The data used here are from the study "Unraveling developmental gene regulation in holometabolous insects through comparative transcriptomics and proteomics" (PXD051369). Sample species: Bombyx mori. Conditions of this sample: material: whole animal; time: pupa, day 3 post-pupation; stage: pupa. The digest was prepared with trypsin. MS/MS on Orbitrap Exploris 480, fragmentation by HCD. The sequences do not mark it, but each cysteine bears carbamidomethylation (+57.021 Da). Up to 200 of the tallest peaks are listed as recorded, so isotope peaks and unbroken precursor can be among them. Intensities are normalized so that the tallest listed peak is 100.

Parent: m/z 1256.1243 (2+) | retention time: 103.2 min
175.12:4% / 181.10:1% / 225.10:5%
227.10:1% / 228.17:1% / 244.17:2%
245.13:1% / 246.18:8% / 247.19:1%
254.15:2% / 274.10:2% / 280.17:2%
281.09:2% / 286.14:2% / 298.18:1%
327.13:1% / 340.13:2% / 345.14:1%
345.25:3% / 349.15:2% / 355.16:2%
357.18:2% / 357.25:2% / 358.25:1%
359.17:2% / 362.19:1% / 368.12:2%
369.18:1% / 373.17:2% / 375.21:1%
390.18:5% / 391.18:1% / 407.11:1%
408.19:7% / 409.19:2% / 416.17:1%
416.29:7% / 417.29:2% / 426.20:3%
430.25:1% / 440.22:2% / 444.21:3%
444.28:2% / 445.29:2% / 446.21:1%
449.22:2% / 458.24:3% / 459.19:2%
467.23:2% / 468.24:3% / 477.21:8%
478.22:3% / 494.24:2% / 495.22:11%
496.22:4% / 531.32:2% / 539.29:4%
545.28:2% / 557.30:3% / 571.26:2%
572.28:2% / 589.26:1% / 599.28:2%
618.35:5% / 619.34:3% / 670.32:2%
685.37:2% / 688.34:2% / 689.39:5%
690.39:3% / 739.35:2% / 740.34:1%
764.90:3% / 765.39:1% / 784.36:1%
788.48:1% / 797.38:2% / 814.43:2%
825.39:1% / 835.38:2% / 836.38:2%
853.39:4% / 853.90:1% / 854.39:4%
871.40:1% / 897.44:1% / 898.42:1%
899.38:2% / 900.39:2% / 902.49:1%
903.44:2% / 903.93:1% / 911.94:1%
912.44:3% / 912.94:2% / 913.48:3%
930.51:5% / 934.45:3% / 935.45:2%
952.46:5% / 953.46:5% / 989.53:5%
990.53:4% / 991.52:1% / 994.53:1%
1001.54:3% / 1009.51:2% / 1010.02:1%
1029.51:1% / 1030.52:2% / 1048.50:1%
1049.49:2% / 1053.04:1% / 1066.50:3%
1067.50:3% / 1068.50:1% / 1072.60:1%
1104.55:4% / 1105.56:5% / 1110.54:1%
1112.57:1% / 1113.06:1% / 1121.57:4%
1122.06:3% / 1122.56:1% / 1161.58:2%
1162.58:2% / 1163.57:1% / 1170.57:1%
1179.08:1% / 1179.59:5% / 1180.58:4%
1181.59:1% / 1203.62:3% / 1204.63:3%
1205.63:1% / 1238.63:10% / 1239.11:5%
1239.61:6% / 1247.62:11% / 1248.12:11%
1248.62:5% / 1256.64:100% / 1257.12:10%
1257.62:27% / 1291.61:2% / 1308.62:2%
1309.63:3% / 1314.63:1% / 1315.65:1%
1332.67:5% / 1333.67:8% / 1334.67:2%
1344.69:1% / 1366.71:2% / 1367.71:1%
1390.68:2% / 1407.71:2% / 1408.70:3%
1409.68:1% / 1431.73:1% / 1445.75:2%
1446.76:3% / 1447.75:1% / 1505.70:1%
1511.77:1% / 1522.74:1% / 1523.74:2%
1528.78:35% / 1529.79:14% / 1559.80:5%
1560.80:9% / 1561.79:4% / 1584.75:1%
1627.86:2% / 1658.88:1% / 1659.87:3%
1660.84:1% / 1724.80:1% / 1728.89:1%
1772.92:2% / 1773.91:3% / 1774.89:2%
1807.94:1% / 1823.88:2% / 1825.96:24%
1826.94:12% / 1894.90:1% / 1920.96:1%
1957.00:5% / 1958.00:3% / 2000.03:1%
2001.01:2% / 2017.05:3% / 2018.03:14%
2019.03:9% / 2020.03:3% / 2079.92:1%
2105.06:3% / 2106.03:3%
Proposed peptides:
- [+43.0058]-LNHSPFNVNIEVDSNVASDAVVK: 80%
Neutral mass: 2510.234 Da
Fragment assignments:
228.17: y2-H2O
246.18: y2
247.19: y2 isotope
274.10: internal-ASD
286.14: internal-DAV
345.25: y3
357.18: internal-NIE
359.17: internal-PFN
373.17: internal-VASD
416.29: y4
417.29: y4 isotope
446.21: internal-SPFN
477.21: b4-H2O
478.22: b4-H2O isotope
495.22: b4
496.22: b4 isotope
531.32: y5
572.28: internal-PFNVN
618.35: y6
685.37: internal-PFNVNI
689.39: y7
690.39: y7 isotope
739.35: b6
740.34: b6 isotope
835.38: b7-H2O
836.38: b7-NH3
853.39: b7
854.39: b7 isotope
902.49: y9
903.44: b16-NH3^2
911.94: b16^2
934.45: b8-H2O
935.45: b8-H2O isotope
952.46: b8
953.46: b8 isotope
989.53: y10
990.53: y10 isotope
1048.50: b19^2
1049.49: b9-NH3
1066.50: b9
1067.50: b9 isotope
1068.50: b9 2nd isotope
1104.55: y11
1105.56: y11 isotope
1112.57: y21-NH3^2
1113.06: y21-NH3^2 isotope
1161.58: b10-H2O
1162.58: b10-H2O isotope
1179.59: b10
1180.58: b10 isotope
1181.59: b10 2nd isotope
1203.62: y12
1204.63: y12 isotope
1205.63: y12 2nd isotope
1247.62: prec-NH3^2
1248.12: prec-NH3^2 isotope
1248.62: prec-NH3^2 2nd isotope
1291.61: b11-NH3
1308.62: b11
1309.63: b11 isotope
1314.63: y13-H2O
1315.65: y13-NH3
1332.67: y13
1333.67: y13 isotope
1334.67: y13 2nd isotope
1390.68: b12-NH3
1407.71: b12
1445.75: y14
1505.70: b13-NH3
1522.74: b13
1523.74: b13 isotope
1559.80: y15
1658.88: y16
1772.92: y17
1773.91: y17 isotope
2000.03: y19-NH3
2001.01: y19-NH3 isotope
2017.05: y19